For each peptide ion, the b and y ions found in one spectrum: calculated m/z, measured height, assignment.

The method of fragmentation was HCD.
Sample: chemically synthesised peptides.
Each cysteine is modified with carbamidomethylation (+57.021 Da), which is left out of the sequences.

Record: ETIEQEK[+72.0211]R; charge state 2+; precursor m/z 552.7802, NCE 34
975.5106 [3] y7
874.4629 [45] y6
761.3788 [100] y5
730.3254 [1] b6
632.3362 [65] y4
504.2776 [29] y3
473.2242 [1] b4
381.1931 [1] y5++
375.2350 [27] y2
344.1816 [2] b3
316.6718 [1] y4++
231.0975 [15] b2
175.1190 [37] y1

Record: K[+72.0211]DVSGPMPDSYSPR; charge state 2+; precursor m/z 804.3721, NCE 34
1407.6208 [15] y13
1292.5940 [30] y12
1193.5255 [100] y11
1106.4935 [77] y10
1049.4720 [66] y9
952.4193 [9] y8
821.3788 [73] y7
787.3655 [11] b7
724.3260 [4] y6
609.2991 [52] y5
559.2722 [3] b5
525.2397 [2] y9++
522.2671 [7] y4
502.2508 [5] b4
415.2187 [46] b3
411.1931 [3] y7++
359.2037 [11] y3
316.1503 [80] b2
272.1717 [12] y2
175.1190 [23] y1

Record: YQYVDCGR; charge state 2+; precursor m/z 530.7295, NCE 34
897.3883 [8] y7
769.3298 [100] y6
606.2664 [44] y5
507.1980 [22] y4
455.1925 [3] b3
392.1711 [37] y3
303.6368 [1] y5++
292.1292 [27] b2
232.1404 [3] y2
175.1190 [20] y1

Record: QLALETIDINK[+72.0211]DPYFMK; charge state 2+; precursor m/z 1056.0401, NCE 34
1798.8932 [2] y14
1685.8091 [5] y13
1556.7665 [8] y12
1455.7189 [6] y11
1342.6348 [17] y10
1227.6078 [11] y9
1114.5238 [12] y8
1000.4808 [7] y7
800.3647 [12] y6
685.3378 [100] y5
656.3614 [3] b6
588.2850 [5] y4
555.3137 [2] b5
426.2711 [5] b4
425.2217 [19] y3
313.1870 [41] b3
278.1533 [12] y2
242.1499 [32] b2
147.1128 [11] y1

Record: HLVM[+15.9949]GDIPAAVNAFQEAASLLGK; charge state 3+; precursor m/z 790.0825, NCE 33
1586.8536 [1] y16
1489.8009 [1] y15
1452.7303 [3] b14
1418.7638 [2] y14
1347.7267 [5] y13
1305.6620 [5] b13
1248.6583 [21] y12
1234.6249 [4] b12
1134.6154 [15] y11
1120.5819 [17] b11
1063.5782 [30] y10
1021.5135 [53] b10
950.4764 [27] b9
916.5098 [23] y9
879.4393 [1] b8
855.4194 [3] b16++
793.9305 [1] y16++
790.8981 [1] b15++
788.4512 [26] y8
782.3865 [100] b7
726.8688 [1] b14++
669.3025 [30] b6
659.4086 [20] y7
653.3347 [24] b13++
617.8161 [1] b12++
588.3715 [15] y6
567.8113 [1] y11++
560.7946 [5] b11++
532.2928 [1] y10++
517.3344 [18] y5
511.2604 [15] b10++
497.2541 [5] b4
475.7419 [17] b9++
458.7585 [1] y9++
440.2233 [22] b8++
430.3024 [9] y4
391.6969 [6] b7++
350.2187 [5] b3
335.1549 [4] b6++
317.2183 [19] y3
251.1503 [14] b2
249.1307 [1] b4++
204.1343 [27] y2
147.1128 [5] y1

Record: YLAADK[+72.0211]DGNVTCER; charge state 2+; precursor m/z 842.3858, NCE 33
1119.5317 [4] b10
849.3989 [3] b7
835.3727 [16] y7
534.2559 [6] b5
419.2289 [7] b4
348.1918 [48] b3
304.1616 [9] y2
277.1547 [100] b2
175.1190 [23] y1

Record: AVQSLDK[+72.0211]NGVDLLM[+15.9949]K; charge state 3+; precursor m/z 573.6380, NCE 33
905.4761 [30] y8
791.4332 [49] y7
734.4117 [28] y6
635.3433 [100] y5
614.3144 [9] b6
520.3163 [29] y4
407.2323 [40] y3
386.2034 [24] b4
299.1714 [27] b3
294.1482 [68] y2
171.1128 [59] b2
147.1128 [47] y1

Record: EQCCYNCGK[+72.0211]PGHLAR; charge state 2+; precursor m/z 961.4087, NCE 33
907.5108 [22] y8
855.2760 [1] b6
850.4894 [6] y7
650.3733 [100] y6
553.3205 [6] y5
496.2990 [6] y4
418.1391 [1] b3
359.2401 [10] y3
258.1085 [7] b2
246.1561 [10] y2
175.1190 [9] y1

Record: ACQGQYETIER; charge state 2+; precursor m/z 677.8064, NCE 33
1123.5378 [61] y9
995.4792 [100] y8
938.4578 [19] y7
938.3672 [1] b8
810.3992 [51] y6
647.3359 [26] y5
642.2879 [2] y10++
545.2137 [1] b5
518.2933 [29] y4
417.2456 [9] y3
417.1551 [4] b4
360.1336 [6] b3
304.1616 [13] y2
232.0750 [32] b2
175.1190 [22] y1

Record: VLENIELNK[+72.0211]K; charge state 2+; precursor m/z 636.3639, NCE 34
1172.6521 [18] y9
1059.5681 [91] y8
930.5255 [69] y7
816.4825 [37] y6
703.3985 [100] y5
698.3719 [3] b6
574.3559 [60] y4
569.3293 [7] b5
461.2718 [56] y3
456.2453 [18] b4
347.2289 [43] y2
342.2024 [12] b3
213.1598 [79] b2
147.1128 [21] y1

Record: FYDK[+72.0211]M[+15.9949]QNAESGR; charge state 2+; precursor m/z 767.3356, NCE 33
1223.5321 [58] y10
1108.5051 [23] y9
908.3890 [66] y8
761.3536 [100] y7
693.8013 [9] y11++
633.2951 [81] y6
626.2820 [13] b4
554.7562 [14] y9++
519.2521 [57] y5
454.6982 [5] y8++
448.2150 [52] y4
426.1660 [21] b3
319.1725 [79] y3
317.1512 [3] y6++
311.1390 [28] b2
232.1404 [29] y2
175.1190 [25] y1